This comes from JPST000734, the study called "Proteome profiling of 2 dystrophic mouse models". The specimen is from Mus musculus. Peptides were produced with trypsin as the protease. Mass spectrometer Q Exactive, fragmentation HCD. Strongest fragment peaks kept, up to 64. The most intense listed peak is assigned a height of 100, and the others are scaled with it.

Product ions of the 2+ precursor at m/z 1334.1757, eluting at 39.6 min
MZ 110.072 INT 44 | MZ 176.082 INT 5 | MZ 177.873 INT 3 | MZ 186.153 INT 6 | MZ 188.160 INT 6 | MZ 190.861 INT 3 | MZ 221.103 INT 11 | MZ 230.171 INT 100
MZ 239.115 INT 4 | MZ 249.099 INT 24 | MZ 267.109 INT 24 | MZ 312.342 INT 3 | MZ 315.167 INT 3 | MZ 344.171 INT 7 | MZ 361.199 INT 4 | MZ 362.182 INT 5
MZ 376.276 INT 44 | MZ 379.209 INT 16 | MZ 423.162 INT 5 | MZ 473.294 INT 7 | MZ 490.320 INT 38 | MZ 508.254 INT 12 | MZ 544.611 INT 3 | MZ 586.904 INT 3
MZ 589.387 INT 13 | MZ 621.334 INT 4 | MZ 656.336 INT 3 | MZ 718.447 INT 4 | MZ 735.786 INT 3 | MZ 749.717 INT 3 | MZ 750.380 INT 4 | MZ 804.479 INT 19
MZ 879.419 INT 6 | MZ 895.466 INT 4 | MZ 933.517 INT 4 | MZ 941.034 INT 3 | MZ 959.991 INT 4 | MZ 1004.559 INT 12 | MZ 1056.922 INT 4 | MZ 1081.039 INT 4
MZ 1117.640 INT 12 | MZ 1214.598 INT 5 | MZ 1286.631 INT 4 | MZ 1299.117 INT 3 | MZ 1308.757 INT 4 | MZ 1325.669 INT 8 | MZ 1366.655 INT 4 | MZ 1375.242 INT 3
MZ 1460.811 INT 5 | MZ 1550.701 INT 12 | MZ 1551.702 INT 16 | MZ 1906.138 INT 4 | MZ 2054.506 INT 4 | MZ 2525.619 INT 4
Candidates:
- IQHELEEAEERADIAESQVNK[+229.1629], possible
- LQHELEEAEERADIAESQVNK[+229.1629], possible
Measured neutral mass: 2666.337 Da
Labelled peaks, taking the likeliest candidate: 110.072 (imm(H)) | 230.171 (whole tag) | 239.115 (HE-CO internal) | 249.099 (HE-H2O internal) | 267.109 (HE internal) | 315.167 (SQV internal) | 361.199 (b(3)-H2O) | 362.182 (b(3)-NH3) | 376.276 (y(1)) | 379.209 (b(3)) | 473.294 (y(2)-NH3) | 490.320 (y(2)) | 508.254 (b(4)) | 589.387 (y(3)) | 621.334 (b(5)) | 750.380 (b(6)) | 804.479 (y(5)) | 879.419 (b(7)) | 933.517 (y(6)) | 1004.559 (y(7)) | 1117.640 (y(8)) | 1325.669 (parent-NH3 2+) | 1550.701 (b(13)) | 1551.702 (b(13) M+1)